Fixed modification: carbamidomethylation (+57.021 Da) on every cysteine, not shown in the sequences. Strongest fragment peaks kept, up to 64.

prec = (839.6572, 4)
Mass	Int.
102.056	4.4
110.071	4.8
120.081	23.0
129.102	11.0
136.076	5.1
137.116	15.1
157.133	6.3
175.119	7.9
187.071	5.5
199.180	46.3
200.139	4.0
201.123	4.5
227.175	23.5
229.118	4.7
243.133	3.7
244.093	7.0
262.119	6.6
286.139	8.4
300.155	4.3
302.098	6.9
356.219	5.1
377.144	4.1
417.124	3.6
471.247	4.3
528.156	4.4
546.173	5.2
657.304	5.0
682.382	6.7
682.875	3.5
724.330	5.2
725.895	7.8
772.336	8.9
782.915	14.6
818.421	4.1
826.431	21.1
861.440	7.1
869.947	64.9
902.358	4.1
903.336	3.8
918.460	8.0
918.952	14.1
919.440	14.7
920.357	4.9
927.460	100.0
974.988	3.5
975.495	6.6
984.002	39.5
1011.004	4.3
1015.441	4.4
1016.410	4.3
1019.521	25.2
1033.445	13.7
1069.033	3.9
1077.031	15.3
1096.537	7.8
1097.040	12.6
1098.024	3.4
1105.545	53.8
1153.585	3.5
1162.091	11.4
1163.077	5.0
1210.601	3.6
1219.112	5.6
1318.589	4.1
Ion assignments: 175.119 y1; 682.382 y11^2; 725.895 y12^2; 782.915 y13^2; 826.431 y14^2; 869.947 y15^2; 927.460 y16^2; 984.002 y17^2; 1019.521 y18^2; 1077.031 y19^2; 1105.545 y20^2; 1162.091 y21^2; 1219.112 y22^2; 227.175 b2; 356.219 b3; 471.247 b4; 657.304 b6; 772.336 b7; 1033.445 b9; 1318.589 b12; 861.440 y15-NH3^2; 918.460 y16-H2O^2; 918.952 y16-NH3^2; 974.988 y17-H2O^2; 975.495 y17-NH3^2; 1011.004 y18-NH3^2; 1096.537 y20-H2O^2; 1097.040 y20-NH3^2; 1153.585 y21-NH3^2; 1210.601 y22-NH3^2; 1015.441 b9-H2O; 199.180 a2; 187.071 int GE; 201.123 int LD-CO; 229.118 int LD; 243.133 int LE; 244.093 int GDA; 262.119 int FN; 286.139 int LGD; 300.155 int DAL; 302.098 int EDG; 377.144 int DFN; 417.124 int DGED; 102.056 imm E; 120.081 imm F
Top candidate: LLEDGEDFNLGDALDSSNSMQTIQKTTTRR
Estimated probability: 99%
Mods: none
Theoretical neutral mass: 3354.5998 Da
Measured neutral mass: 3354.600 Da
Order not fixed by the main ion series: G5-E6, M20-R29

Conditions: Source organism: Homo sapiens. Recorded for this sample: strain: MCF-7; material: cell lysate; method: SILAC, Q Exactive; silac pair: MCF-7 vs MCF-7 control. The digesting enzyme was trypsin. Fragmentation = HCD.